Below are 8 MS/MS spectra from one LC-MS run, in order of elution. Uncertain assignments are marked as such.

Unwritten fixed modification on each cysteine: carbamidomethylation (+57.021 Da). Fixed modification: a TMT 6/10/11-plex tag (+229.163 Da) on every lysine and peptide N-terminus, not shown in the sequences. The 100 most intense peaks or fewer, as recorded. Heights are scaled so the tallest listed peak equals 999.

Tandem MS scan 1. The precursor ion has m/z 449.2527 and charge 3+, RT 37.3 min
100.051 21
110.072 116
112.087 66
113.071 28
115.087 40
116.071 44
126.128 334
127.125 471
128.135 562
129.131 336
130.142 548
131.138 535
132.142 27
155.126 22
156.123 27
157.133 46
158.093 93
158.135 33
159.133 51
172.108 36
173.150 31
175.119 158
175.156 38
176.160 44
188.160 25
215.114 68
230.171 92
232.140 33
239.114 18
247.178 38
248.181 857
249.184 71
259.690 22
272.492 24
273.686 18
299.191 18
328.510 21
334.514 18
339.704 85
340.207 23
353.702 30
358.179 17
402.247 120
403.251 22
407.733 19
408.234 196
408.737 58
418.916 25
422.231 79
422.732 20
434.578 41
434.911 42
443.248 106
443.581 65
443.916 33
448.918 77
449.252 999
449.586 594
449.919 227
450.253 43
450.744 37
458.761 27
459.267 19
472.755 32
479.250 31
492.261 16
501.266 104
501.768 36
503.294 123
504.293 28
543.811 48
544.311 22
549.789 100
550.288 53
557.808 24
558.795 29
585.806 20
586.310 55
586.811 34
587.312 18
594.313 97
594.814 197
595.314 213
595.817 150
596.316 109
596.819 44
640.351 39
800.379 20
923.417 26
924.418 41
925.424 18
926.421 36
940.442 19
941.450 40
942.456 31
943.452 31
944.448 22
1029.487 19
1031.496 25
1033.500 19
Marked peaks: no ion series assigned
Rank 1: not identified
Observed mass: 1344.736 Da

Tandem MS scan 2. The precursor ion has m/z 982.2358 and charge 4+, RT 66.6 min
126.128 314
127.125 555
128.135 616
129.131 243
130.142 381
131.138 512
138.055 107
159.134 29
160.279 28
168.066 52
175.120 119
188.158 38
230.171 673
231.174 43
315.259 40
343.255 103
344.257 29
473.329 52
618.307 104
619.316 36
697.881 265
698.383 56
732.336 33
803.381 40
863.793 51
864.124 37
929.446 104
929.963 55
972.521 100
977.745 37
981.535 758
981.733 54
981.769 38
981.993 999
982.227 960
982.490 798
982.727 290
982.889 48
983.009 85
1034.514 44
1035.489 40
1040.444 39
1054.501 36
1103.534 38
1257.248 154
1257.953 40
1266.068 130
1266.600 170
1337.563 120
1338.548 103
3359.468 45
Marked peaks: 175.120 y(1) +R, 1040.444 y(8), 1337.563 y(11) +PAE, 929.446 y(13)^2 +KY, 1035.489 y(15)^2 +PD, 1266.068 y(19)^2, 618.307 b(3) +WSD, 732.336 b(4) +N, 803.381 b(5) +A, 697.881 b(8)^2 +PHK, 1034.514 b(14)^2, 977.745 precursor-NH3^4, 230.171 whole tag, 126.128 tag reporter, 127.125 tag reporter, 128.135 tag reporter, 129.131 tag reporter, 130.142 tag reporter, 131.138 tag reporter, 231.174 whole tag isotope, 619.316 b(3) isotope, 698.383 b(8)^2 isotope
Rank 1: WSDNAPHKPNYSPDKYPAEGLEENYCR isolated at M+1
ID confidence: high, 85%
Mods: only the fixed ones; Elemental formula: C166[13C]12H261N42[15N]3O53S; Observed mass: 3924.914 Da (M+1 peak)

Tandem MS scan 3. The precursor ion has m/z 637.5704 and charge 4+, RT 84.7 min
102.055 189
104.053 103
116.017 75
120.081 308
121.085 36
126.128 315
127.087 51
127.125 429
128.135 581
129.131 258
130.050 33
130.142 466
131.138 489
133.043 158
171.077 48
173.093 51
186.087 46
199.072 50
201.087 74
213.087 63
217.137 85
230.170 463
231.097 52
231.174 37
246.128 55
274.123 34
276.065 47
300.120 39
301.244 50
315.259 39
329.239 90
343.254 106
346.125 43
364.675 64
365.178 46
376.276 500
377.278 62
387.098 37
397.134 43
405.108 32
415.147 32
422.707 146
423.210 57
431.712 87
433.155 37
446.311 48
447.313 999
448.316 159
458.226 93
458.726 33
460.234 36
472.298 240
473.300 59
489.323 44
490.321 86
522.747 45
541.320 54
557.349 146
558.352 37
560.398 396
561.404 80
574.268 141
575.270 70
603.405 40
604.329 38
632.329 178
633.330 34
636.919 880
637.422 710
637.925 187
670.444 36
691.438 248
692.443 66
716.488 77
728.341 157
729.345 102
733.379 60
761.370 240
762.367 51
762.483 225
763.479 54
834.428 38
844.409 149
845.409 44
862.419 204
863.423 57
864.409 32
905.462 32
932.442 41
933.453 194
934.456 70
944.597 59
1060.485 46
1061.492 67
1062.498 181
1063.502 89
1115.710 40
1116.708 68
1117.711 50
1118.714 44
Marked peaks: 376.276 y(1) +K, 447.313 y(2) +A, 560.398 y(3) +I, 343.254 b(1) +I, 472.298 b(2) +E, 632.329 b(3) +C, 761.370 b(4) +E, 862.419 b(5) +T, 933.453 b(6) +A, 1062.498 b(7) +E, 844.409 b(5)-H2O, 315.259 a(1), 604.329 a(3), 733.379 a(4), 834.428 a(5), 905.462 a(6), 173.093 internal-TA, 201.087 internal-AE, 213.087 internal-ET-H2O, 231.097 internal-ET, 246.128 internal-CI-CO, 274.123 internal-CI, 276.065 internal-DC, 346.125 internal-TED, 387.098 internal-EDC-H2O, 405.108 internal-EDC, 433.155 internal-STED, 102.055 immonium E, 104.053 immonium M, 133.043 immonium C(cam), 230.170 whole tag, 126.128 tag reporter, 127.125 tag reporter, 128.135 tag reporter, 129.131 tag reporter, 130.142 tag reporter, 131.138 tag reporter, 231.174 whole tag isotope, 377.278 y(1) isotope, 448.316 y(2) isotope, 473.300 b(2) isotope, 561.404 y(3) isotope, 633.330 b(3) isotope, 762.367 b(4) isotope, 845.409 b(5)-H2O isotope, 863.423 b(5) isotope, 934.456 b(6) isotope, 1063.502 b(7) isotope
Rank 1: IECETAESTEDCIAM[Oxidation]IAK isolated at M+2
ID confidence: high, 90%
Mods: oxidation on M15; Elemental formula: C99[13C]8H179N23[15N]2O39S3; Observed mass: 2546.252 Da (M+2 peak)

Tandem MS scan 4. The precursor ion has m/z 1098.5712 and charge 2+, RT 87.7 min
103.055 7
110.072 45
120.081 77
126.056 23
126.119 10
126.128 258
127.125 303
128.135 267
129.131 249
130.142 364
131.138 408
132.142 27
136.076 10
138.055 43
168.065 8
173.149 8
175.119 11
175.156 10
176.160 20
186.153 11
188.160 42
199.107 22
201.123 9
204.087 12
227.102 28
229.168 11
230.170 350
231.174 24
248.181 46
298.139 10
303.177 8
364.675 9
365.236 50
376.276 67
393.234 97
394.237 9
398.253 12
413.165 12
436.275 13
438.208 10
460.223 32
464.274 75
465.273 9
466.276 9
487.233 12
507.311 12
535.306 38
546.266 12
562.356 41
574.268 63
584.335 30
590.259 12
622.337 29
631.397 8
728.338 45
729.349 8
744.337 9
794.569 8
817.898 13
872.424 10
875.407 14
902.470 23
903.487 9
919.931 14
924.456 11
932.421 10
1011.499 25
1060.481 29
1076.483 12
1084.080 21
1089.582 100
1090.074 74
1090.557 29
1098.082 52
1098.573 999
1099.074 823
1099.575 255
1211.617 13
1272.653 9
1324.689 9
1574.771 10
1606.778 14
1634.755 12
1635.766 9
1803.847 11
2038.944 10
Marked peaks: 376.276 y(1) +K, 562.356 y(2) +W, 924.456 y(5) +PNE[Cation:Na], 1011.499 y(6) +S, 1211.617 y(8) +SL, 1324.689 y(9) +L, 1574.771 y(11) +SY, 902.470 y(14)^2 +AAS, 393.234 b(1) +Y, 464.274 b(2) +A, 535.306 b(3) +A, 622.337 b(4) +S, 872.424 b(6) +SY, 1272.653 b(10), 1634.755 b(13) +PNE[Cation:Na], 1803.847 b(14)-NH3, 365.236 a(1), 436.275 a(2), 507.311 a(3), 1606.778 a(13), 1089.582 precursor-H2O^2, 1098.573 precursor^2, 136.076 immonium Y, 230.170 whole tag, 126.119 tag reporter, 126.128 tag reporter, 127.125 tag reporter, 128.135 tag reporter, 129.131 tag reporter, 130.142 tag reporter, 131.138 tag reporter, 132.142 tag reporter isotope, 231.174 whole tag isotope, 394.237 b(1) isotope, 465.273 b(2) isotope, 1090.074 precursor-H2O^2 isotope, 1099.074 precursor^2 isotope, 1099.575 precursor^2 2nd isotope, 1635.766 b(13) isotope
Rank 1: YAASSYLSLSPNEWK, carrying a sodium ion in place of a proton (+21.982 Da) at an undetermined site
ID confidence: high, 90%
Observed mass: 2195.128 Da

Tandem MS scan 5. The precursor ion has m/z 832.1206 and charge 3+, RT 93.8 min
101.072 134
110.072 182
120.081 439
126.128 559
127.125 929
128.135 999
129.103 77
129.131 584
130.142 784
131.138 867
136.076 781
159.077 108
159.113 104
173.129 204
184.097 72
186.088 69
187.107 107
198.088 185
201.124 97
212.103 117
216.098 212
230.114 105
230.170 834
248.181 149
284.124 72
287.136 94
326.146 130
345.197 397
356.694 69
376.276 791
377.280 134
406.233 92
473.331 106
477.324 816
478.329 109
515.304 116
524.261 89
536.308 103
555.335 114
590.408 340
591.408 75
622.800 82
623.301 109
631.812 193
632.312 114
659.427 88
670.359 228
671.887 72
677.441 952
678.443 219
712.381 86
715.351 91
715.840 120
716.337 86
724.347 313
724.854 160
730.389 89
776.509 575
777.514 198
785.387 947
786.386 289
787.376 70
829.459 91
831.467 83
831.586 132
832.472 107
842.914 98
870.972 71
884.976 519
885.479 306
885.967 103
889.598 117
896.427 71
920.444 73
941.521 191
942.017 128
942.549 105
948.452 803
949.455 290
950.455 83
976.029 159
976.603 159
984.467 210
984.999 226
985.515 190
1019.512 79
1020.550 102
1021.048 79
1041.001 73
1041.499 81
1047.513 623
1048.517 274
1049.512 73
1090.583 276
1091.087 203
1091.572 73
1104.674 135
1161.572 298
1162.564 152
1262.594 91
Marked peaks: 376.276 y(1) +K, 477.324 y(2) +T, 590.408 y(3) +L, 677.441 y(4) +S, 776.509 y(5) +V, 889.598 y(6) +L, 1104.674 y(9) +GAS, 345.197 b(1) +D, 555.335 b(3) +PL, 670.359 b(4) +D, 785.387 b(5) +D, 948.452 b(6) +Y, 1047.513 b(7) +V, 1161.572 b(8) +N, 659.427 y(4)-H2O, 159.077 internal-AS, 159.113 internal-VS-CO, 173.129 internal-SL-CO, 186.088 internal-QG, 187.107 internal-VS, 198.088 internal-NT-H2O, 201.124 internal-SL, 212.103 internal-TQ-H2O, 216.098 internal-NT, 230.114 internal-TQ, 287.136 internal-TQG, 101.072 immonium Q, 136.076 immonium Y, 230.170 whole tag, 126.128 tag reporter, 127.125 tag reporter, 128.135 tag reporter, 129.131 tag reporter, 130.142 tag reporter, 131.138 tag reporter, 377.280 y(1) isotope, 478.329 y(2) isotope, 591.408 y(3) isotope, 678.443 y(4) isotope, 777.514 y(5) isotope, 786.386 b(5) isotope, 949.455 b(6) isotope, 950.455 b(6) 2nd isotope, 1048.517 b(7) isotope, 1049.512 b(7) 2nd isotope
Rank 1: DPLDDYVNTQGASLVSLTK
ID confidence: very high, 99%
Mods: only the fixed ones; Elemental formula: C104[13C]8H182N24[15N]2O37; Observed mass: 2493.340 Da

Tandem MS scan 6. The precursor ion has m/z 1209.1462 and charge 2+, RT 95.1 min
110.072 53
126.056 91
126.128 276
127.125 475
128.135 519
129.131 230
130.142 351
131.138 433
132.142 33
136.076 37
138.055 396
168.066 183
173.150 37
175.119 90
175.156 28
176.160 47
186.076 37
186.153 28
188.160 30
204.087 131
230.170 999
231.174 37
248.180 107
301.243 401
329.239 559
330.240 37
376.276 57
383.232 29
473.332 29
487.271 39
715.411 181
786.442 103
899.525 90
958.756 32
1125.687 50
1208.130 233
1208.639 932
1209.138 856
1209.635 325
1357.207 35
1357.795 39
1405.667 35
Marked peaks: 175.119 y(1) +R, 715.411 y(7), 786.442 y(8) +A, 899.525 y(9) +L, 1125.687 y(11) +IL, 1357.795 y(13) +TM, 329.239 b(1) +V, 301.243 a(1), 1208.639 precursor^2, 383.232 internal-LAPT, 230.170 whole tag, 126.128 tag reporter, 127.125 tag reporter, 128.135 tag reporter, 129.131 tag reporter, 130.142 tag reporter, 131.138 tag reporter, 132.142 tag reporter isotope, 231.174 whole tag isotope, 330.240 b(1) isotope, 1209.138 precursor^2 isotope, 1209.635 precursor^2 2nd isotope
Rank 1: VPTGCGEQ[Deamidated]TMILLAPTLAASR isolated at M+1
ID confidence: moderate, 75%
Could also be: VPTGCGEQTMILLAPTLAASR isolated at M+2 [very low, 10%]
Observed mass: 2416.278 Da (M+1 peak)

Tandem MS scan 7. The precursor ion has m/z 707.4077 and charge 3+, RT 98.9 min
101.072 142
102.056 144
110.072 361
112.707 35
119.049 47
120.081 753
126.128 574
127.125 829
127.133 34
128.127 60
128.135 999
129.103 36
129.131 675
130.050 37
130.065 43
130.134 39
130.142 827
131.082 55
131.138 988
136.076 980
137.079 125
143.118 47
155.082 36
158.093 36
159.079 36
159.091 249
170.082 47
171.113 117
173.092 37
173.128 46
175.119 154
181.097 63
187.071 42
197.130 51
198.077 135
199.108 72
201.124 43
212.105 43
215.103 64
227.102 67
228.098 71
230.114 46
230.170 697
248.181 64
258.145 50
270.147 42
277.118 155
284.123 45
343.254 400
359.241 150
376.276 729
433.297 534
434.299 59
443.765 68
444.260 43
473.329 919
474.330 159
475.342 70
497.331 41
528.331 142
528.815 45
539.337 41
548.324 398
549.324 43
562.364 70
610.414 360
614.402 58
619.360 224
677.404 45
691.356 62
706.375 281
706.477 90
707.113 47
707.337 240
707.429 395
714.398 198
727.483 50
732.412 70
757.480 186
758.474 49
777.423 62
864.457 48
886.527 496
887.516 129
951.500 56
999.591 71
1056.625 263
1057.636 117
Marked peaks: 376.276 y(1) +K, 433.297 y(2) +G, 548.324 y(3) +N[Deamidated], 619.360 y(4) +A, 777.423 y(6) +AS, 864.457 y(7) +S, 951.500 y(8) +S, 343.254 b(1) +I, 497.331 b(3) +PG, 610.414 b(4) +I, 757.480 b(5) +F, 886.527 b(6) +E, 999.591 b(7) +I, 1056.625 b(8) +G, 143.118 internal-GI-CO, 155.082 internal-PG, 171.113 internal-GI, 173.128 internal-IS-CO, 187.071 internal-AN[Deamidated], 201.124 internal-IS, 212.105 internal-ASA-H2O, 230.114 internal-ASA, 258.145 internal-GIS, 277.118 internal-FE, 102.056 immonium E, 120.081 immonium F, 230.170 whole tag, 126.128 tag reporter, 127.125 tag reporter, 127.133 tag reporter, 128.127 tag reporter, 128.135 tag reporter, 129.131 tag reporter, 130.134 tag reporter, 130.142 tag reporter, 131.138 tag reporter, 434.299 y(2) isotope, 549.324 y(3) isotope, 1057.636 b(8) isotope
Rank 1: IPGIFEIGISSASAN[Deamidated]GK
ID confidence: very high, 99%
Mods: deamidation on N15; Elemental formula: C90[13C]8H160N20[15N]2O29; Observed mass: 2119.201 Da

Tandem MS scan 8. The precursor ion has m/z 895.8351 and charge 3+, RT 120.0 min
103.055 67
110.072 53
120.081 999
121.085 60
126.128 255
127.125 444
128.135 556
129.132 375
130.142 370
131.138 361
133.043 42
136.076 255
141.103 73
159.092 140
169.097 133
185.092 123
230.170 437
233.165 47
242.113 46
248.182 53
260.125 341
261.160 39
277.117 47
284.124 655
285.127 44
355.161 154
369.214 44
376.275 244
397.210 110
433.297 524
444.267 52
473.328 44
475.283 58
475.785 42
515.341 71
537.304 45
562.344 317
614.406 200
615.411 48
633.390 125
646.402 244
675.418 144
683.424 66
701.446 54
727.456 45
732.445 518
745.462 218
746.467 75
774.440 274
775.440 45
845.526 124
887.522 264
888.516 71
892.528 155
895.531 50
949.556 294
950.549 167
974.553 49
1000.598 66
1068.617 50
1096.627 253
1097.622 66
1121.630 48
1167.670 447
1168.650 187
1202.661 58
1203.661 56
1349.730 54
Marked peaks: 376.275 y(1) +K, 433.297 y(2) +G, 562.344 y(3) +E, 675.418 y(4) +L, 732.445 y(5) +G, 845.526 y(6) +I, 974.553 y(7) +E, 1121.630 y(8) +F, 1349.730 y(10) +DL, 646.402 b(4), 745.462 b(5) +V, 892.528 b(6) +F, 949.556 b(7) +G, 1096.627 b(8) +F, 1167.670 b(9) +A, 1168.650 y(20)-H2O^2, 727.456 b(5)-H2O, 141.103 internal-AP-CO, 169.097 internal-AP, 233.165 internal-LF-CO, 261.160 internal-LF, 277.117 internal-FE, 284.124 internal-PAD, 355.161 internal-APAD, 397.210 internal-PADL, 120.081 immonium F, 230.170 whole tag, 126.128 tag reporter, 127.125 tag reporter, 128.135 tag reporter, 129.132 tag reporter, 130.142 tag reporter, 131.138 tag reporter, 121.085 immonium F isotope, 285.127 internal-PAD isotope, 746.467 b(5) isotope, 1097.622 b(8) isotope
Rank 1: TTLTVFGFAPADLFEIGLEGK isolated at M+1
ID confidence: very high, 99%
Mods: only the fixed ones; Elemental formula: C121[13C]8H200N24[15N]2O35; Observed mass: 2684.483 Da (M+1 peak)

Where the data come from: Sampled organism(s): Felis catus. The sample: material: serum. Cleavage enzyme: trypsin. Run on Q Exactive.